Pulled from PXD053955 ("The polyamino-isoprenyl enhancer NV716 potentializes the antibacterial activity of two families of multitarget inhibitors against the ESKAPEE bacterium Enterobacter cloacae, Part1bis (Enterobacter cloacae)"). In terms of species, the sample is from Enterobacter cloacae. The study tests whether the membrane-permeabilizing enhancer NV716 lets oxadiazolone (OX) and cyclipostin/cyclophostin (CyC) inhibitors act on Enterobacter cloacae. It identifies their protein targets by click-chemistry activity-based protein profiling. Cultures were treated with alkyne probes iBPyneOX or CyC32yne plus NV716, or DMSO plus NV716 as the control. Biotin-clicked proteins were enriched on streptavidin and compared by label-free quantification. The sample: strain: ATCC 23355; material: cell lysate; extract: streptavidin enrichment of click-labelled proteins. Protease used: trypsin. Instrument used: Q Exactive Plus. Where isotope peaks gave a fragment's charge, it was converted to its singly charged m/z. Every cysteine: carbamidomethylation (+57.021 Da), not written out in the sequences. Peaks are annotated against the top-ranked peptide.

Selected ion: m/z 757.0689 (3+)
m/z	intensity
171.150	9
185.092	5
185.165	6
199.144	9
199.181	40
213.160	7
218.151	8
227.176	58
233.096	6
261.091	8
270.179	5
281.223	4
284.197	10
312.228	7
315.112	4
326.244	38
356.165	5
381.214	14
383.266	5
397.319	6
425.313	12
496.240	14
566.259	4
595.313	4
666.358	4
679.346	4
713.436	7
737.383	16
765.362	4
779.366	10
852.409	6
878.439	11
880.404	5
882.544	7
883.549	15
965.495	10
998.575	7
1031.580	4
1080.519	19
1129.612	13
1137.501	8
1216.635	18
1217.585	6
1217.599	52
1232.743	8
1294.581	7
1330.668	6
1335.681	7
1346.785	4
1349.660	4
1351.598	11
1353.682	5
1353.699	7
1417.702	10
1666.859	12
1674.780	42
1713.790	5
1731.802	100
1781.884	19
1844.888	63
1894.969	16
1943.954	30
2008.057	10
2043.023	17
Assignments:
ion	m/z
y2 +AK	218.151
y3 +Y	381.214
y4 +D	496.240
y5 +V	595.313
y7 +AA	737.383
y8 +D	852.409
y9 +L	965.495
y10 +D	1080.519
y11 +H	1217.585
y12 +I	1330.668
y13 +S	1417.702
y15 +PC	1674.780
y16 +G	1731.802
y17 +I	1844.888
y18 +V	1943.954
y19 +V	2043.023
b2 +LL	227.176
b3 +V	326.244
b4 +V	425.313
y16-H2O	1713.790
a2	199.181
a4	397.319
internal-VV-CO	171.150
internal-LV-CO	185.165
internal-VV	199.144
internal-LV	213.160
internal-VIG	270.179
internal-LVV	312.228
internal-GPC	315.112
ID: LLVVIGPCSIHDLDAAVDYAK
Conf.: 0.99
PTMs: only the fixed ones
Precursor mass error: +1.1 ppm
Intensity explained: 64%
Backbone bonds with an ion: 16 of 20
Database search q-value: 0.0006
Species: Enterobacter cloacae
Observed mass: 2268.185 Da
Order not fixed by the main ion series: P7-C8, A20-K21